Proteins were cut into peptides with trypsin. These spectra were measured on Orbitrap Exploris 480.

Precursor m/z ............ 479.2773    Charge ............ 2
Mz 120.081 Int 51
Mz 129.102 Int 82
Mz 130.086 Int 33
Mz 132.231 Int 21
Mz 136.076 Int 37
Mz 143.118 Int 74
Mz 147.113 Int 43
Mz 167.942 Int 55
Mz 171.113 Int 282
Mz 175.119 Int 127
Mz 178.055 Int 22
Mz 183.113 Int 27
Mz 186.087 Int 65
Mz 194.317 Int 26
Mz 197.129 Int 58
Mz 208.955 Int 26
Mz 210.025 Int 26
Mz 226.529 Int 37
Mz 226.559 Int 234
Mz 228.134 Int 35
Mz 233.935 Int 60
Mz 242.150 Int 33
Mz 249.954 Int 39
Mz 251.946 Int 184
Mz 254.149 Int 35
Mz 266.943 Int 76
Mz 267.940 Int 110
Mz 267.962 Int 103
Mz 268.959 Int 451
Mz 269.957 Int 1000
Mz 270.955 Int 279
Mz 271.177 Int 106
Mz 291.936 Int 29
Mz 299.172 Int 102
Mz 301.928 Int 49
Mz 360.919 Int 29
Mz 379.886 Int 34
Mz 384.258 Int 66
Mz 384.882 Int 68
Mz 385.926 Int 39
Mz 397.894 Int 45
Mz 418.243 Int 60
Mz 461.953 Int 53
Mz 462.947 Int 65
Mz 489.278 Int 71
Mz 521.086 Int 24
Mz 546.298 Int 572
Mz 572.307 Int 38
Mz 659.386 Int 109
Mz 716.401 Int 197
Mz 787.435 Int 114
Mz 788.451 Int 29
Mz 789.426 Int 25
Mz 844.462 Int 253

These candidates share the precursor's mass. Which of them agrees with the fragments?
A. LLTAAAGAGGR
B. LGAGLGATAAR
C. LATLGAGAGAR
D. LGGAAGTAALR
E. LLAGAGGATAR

The peptide is LGAGLGATAAR (B).

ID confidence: 0.99
What each peak is: 143.118 [a2]; 171.113 [b2]; 175.119 [y1]; 186.087 [internal-GAG]; 228.134 [internal-GLG]; 242.150 [b3]; 271.177 [a4]; 299.172 [b4]; 418.243 [y4]; 489.278 [y5]; 546.298 [y6]; 659.386 [y7]; 716.401 [y8]; 787.435 [y9]; 844.462 [y10]